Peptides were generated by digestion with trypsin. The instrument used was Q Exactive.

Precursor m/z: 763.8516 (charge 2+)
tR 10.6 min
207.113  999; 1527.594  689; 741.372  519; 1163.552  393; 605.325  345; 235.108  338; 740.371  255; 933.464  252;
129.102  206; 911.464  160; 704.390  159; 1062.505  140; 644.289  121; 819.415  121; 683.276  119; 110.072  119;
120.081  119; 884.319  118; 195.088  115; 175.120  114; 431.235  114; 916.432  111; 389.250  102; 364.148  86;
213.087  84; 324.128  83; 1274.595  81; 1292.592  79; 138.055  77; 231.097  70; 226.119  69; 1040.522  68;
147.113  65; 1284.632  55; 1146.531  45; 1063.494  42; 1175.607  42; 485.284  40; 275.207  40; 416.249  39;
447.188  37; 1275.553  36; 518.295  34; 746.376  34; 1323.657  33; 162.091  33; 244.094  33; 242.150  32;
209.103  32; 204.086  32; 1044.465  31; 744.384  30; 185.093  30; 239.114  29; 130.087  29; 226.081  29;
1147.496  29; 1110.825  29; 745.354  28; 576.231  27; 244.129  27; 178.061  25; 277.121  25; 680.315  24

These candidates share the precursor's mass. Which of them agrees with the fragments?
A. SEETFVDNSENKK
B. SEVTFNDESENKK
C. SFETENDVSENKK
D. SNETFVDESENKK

Answer: C (SFETENDVSENKK). The b and y ions that match come to 6 for A, 5 for B, 13 for C and 5 for D.

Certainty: confident, 99%
Peak assignments:
- 207.113: a2
- 1163.552: y10
- 605.325: y5
- 235.108: b2
- 933.464: y8
- 129.102: y1-18
- 704.390: y6
- 1062.505: y9
- 819.415: y7
- 120.081: imm(F)
- 916.432: y8-17
- 389.250: y3
- 364.148: b3
- 213.087: internal ET-18
- 1274.595: y11-18
- 1292.592: y11
- 231.097: internal ET
- 147.113: y1
- 1146.531: y10-17
- 275.207: y2
- 447.188: b4-18
- 518.295: y4
- 244.094: internal EN
- 130.087: y1-17
- 226.081: internal EN-18
- 576.231: b5-18